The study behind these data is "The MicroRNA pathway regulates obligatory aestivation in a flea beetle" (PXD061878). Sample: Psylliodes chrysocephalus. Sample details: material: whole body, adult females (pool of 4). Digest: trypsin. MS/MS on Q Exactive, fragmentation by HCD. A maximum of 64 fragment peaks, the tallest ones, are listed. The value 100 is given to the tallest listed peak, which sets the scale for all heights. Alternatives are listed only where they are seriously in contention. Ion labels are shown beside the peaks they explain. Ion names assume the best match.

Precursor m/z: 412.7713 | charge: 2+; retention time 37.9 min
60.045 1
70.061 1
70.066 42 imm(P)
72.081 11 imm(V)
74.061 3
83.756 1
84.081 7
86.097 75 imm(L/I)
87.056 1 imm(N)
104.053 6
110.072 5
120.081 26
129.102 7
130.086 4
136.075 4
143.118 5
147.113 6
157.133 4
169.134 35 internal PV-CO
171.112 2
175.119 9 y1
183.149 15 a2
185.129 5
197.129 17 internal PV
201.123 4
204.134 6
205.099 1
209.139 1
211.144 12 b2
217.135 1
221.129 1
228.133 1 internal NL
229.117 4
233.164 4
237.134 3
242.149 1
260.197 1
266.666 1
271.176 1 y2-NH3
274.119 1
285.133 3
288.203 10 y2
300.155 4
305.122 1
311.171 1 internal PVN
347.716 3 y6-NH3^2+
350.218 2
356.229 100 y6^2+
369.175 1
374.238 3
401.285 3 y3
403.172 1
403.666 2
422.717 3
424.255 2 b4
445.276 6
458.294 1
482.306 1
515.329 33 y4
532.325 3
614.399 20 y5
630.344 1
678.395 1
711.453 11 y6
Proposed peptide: LPVNLLR (0.99)
Mods: none
Elemental formula: C38H69N11O9
Calculated mass: 823.5280 Da
Intensity explained: 72%
Cleavages seen: 6 of 6
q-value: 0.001
Protein: Dynein heavy chain, cytoplasmic (PSYICH_LOCUS14417, A0A9P0D5D5)
Position in protein: 4126-4132
Species: Psylliodes chrysocephalus
Neutral mass: 823.528 Da
Likely interfering peptide: HVLLSAGLAGIGK (3+), giving 147.11 y1, 204.13 y2, 237.13 b2, 350.22 b3, 374.24 y4, 445.28 y5, 678.40 b7